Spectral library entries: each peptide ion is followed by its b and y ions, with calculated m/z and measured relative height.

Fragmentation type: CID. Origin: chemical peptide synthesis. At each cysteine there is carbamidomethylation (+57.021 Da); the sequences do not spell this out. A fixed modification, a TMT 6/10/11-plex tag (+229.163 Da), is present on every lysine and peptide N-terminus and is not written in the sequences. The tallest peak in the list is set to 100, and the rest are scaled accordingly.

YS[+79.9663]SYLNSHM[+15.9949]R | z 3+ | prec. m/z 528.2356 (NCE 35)
175.119 18 y(1)
230.110 26 y(3)++
273.626 13 y(4)++
322.154 31 y(2)
330.648 35 y(5)++
387.190 45 y(6)++
393.234 11 b(1)
459.213 40 y(3)
468.721 74 y(7)++
512.237 40 y(8)++
546.245 62 y(4)
560.232 11 b(2)
595.737 2 y(9)++
631.276 21 b(8)++
647.264 18 b(3)
660.288 100 y(5)
704.794 37 b(9)++
773.372 17 y(6)
810.327 76 b(4)
923.411 21 b(5)
936.436 1 y(7)
1037.454 3 b(6)

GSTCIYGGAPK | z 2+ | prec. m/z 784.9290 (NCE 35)
287.192 2 b(1)
374.224 5 b(2)
376.276 11 y(1)
473.328 100 y(2)
475.271 7 b(3)
544.366 12 y(3)
601.387 13 y(4)
635.302 27 b(4)
658.409 44 y(5)
748.386 36 b(5)
821.472 45 y(6)
911.449 32 b(6)
934.556 11 y(7)
968.471 16 b(7)
1025.492 30 b(8)
1094.587 10 y(8)
1096.529 79 b(9)
1193.582 1 b(10)
1195.634 6 y(9)
1282.666 4 y(10)

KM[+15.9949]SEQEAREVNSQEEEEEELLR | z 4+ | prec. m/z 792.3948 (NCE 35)
401.287 12 y(3)
530.330 25 y(4)
604.323 38 b(6)++
659.372 38 y(5)
664.679 25 b(13)+++
707.693 50 b(14)+++
750.707 75 b(15)+++
782.695 25 y(19)+++
836.736 38 b(17)+++
879.750 50 b(18)+++
917.457 38 y(7)
922.764 62 b(19)+++
960.459 12 b(20)+++
980.466 100 y(16)++
998.153 38 b(21)+++
1046.500 38 y(8)
1109.017 25 y(18)++
1173.538 12 y(19)++
1175.543 12 y(9)

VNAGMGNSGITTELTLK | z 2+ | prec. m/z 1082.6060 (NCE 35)
329.239 13 b(1)
376.276 69 y(1)
443.282 36 b(2)
489.360 40 y(2)
514.319 34 b(3)
571.340 49 b(4)
574.360 4 y(8)++
590.407 59 y(3)
602.871 4 y(9)++
646.387 2 y(10)++
702.381 46 b(5)
703.492 68 y(4)
731.919 2 y(12)++
759.402 18 b(6)
797.440 3 y(13)++
825.950 3 y(14)++
832.534 33 y(5)
861.469 6 y(15)++
873.445 49 b(7)
918.490 6 y(16)++
933.582 42 y(6)
960.477 37 b(8)
1017.498 51 b(9)
1034.630 91 y(7)
1130.583 58 b(10)
1147.714 15 y(8)
1204.735 45 y(9)
1231.630 28 b(11)
1291.767 38 y(10)
1332.678 18 b(12)
1405.810 21 y(11)
1461.720 58 b(13)
1462.831 100 y(12)
1574.805 61 b(14)
1593.872 19 y(13)
1650.893 55 y(14)
1675.852 28 b(15)
1721.931 25 y(15)
1788.936 37 b(16)
1835.973 38 y(16)

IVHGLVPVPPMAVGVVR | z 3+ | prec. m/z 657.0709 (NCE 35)
290.194 8 b(3)++
318.705 24 b(4)++
343.254 2 b(1)
375.247 42 b(5)++
414.742 3 y(8)++
424.781 79 b(6)++
430.277 2 y(4)
442.323 6 b(2)
463.268 100 y(9)++
473.308 10 b(7)++
512.802 1 y(10)++
522.842 27 b(8)++
529.346 2 y(5)
561.329 41 y(11)++
571.368 3 b(9)++
579.382 5 b(3)
600.383 7 y(6)
610.863 13 y(12)++
619.895 4 b(10)++
636.403 13 b(4)
667.405 1 y(13)++
685.415 2 b(11)++
695.916 1 y(14)++
720.934 2 b(12)++
731.423 3 y(7)
749.487 10 b(5)
764.445 1 y(15)++
770.468 2 b(13)++
798.979 2 b(14)++
813.979 1 y(16)++
828.476 7 y(8)
848.556 62 b(6)
898.047 3 b(16)++
925.529 43 y(9)
1024.597 2 y(10)
1044.677 17 b(8)
1121.650 35 y(11)

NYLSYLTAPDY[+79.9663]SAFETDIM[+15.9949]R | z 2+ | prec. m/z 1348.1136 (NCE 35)
435.238 11 y(3)
507.276 19 b(2)
550.265 6 y(4)
620.361 33 b(3)
651.313 7 y(5)
664.765 2 y(10)++
707.393 22 b(4)
722.279 3 y(11)++
770.805 3 y(12)++
780.356 8 y(6)
806.323 7 y(13)++
856.847 1 y(14)++
870.456 45 b(5)
913.389 4 y(15)++
927.424 10 y(7)
983.540 84 b(6)
994.921 4 y(16)++
998.461 7 y(8)
1038.437 5 y(17)++
1084.588 93 b(7)
1085.493 39 y(9)
1094.979 7 y(18)++
1155.625 81 b(8)
1176.511 14 y(19)++
1252.677 15 b(9)
1328.523 30 y(10)
1367.704 27 b(10)
1443.550 16 y(11)
1540.603 100 y(12)
1610.734 3 b(11)
1611.640 43 y(13)
1697.766 5 b(12)
1712.687 30 y(14)
1768.803 7 b(13)
1825.771 26 y(15)
1915.872 8 b(14)
1988.835 8 y(16)

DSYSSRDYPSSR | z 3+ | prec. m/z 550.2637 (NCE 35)
175.119 9 y(1)
223.622 3 y(4)++
262.151 6 y(2)
305.153 1 y(5)++
345.197 18 b(1)
349.183 6 y(3)
362.667 10 y(6)++
432.229 15 b(2)
440.717 4 y(7)++
446.236 33 y(4)
463.232 22 b(6)++
484.233 10 y(8)++
520.746 100 b(7)++
527.749 67 y(9)++
595.292 17 b(3)
602.278 18 b(8)++
609.299 55 y(5)
650.804 4 b(9)++
652.797 52 y(11)++
682.325 19 b(4)
694.320 26 b(10)++
724.326 30 y(6)
737.836 43 b(11)++
769.357 6 b(5)
925.458 3 b(6)

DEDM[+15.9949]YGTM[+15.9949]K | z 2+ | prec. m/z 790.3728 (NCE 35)
345.197 18 b(1)
376.276 8 y(1)
474.240 12 b(2)
523.311 4 y(2)
589.267 100 b(3)
618.278 5 y(8)++
624.359 4 y(3)
681.380 9 y(4)
736.302 12 b(4)
844.444 6 y(5)
899.365 8 b(5)
956.387 3 b(6)
991.479 40 y(6)
1057.435 3 b(7)
1106.506 8 y(7)
1204.470 5 b(8)
1235.549 11 y(8)

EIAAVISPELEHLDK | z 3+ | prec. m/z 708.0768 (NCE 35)
359.213 10 b(1)
371.226 43 y(4)++
376.276 62 y(1)
435.748 6 y(5)++
472.297 9 b(2)
491.303 89 y(2)
492.290 39 y(6)++
543.334 14 b(3)
556.811 9 y(7)++
604.387 94 y(3)
605.337 76 y(8)++
614.371 45 b(4)
648.854 30 y(9)++
713.440 49 b(5)
741.446 63 y(4)
754.930 3 y(11)++
759.922 100 b(12)++
790.448 6 y(12)++
816.464 61 b(13)++
825.967 9 y(13)++
826.524 69 b(6)
870.488 29 y(5)
873.977 41 b(14)++
882.509 12 y(14)++
913.556 71 b(7)
983.572 27 y(6)
1112.615 3 y(7)
1139.651 18 b(9)
1209.668 16 y(8)
1252.735 8 b(10)
1296.700 8 y(9)
1381.778 29 b(11)
1409.784 3 y(10)

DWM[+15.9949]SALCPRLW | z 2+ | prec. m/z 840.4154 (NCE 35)
318.181 6 y(2)
345.197 100 b(1)
458.247 2 y(7)++
474.282 4 y(3)
501.763 2 y(8)++
531.276 42 b(2)
571.335 57 y(4)
668.320 10 y(10)++
678.312 15 b(3)
681.828 74 b(9)++
731.366 54 y(5)
738.370 53 b(10)++
765.344 20 b(4)
844.450 4 y(6)
915.487 20 y(7)
949.465 36 b(6)
1002.519 46 y(8)
1109.496 44 b(7)
1149.554 34 y(9)
1335.634 64 y(10)

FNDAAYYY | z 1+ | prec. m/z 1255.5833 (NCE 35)
377.239 4 b(1)
491.282 10 b(2)
508.208 2 y(3)
606.308 100 b(3)
650.282 1 y(5)
677.346 38 b(4)
748.383 69 b(5)
911.446 74 b(6)
1074.509 33 b(7)

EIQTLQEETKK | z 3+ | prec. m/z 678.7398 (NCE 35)
359.213 47 b(1)
367.270 9 y(2)++
376.276 43 y(1)
417.794 85 y(3)++
472.297 30 b(2)
482.316 55 y(4)++
546.837 30 y(5)++
600.355 51 b(3)
610.866 21 y(6)++
667.408 45 y(7)++
701.403 23 b(4)
717.932 32 y(8)++
733.534 15 y(2)
781.961 32 y(9)++
814.487 19 b(5)
829.972 47 b(10)++
834.581 17 y(3)
838.503 100 y(10)++
942.546 15 b(6)
963.624 6 y(4)
1071.588 17 b(7)
1092.667 13 y(5)
1200.631 28 b(8)
1220.725 13 y(6)
1301.679 4 b(9)
1333.809 13 y(7)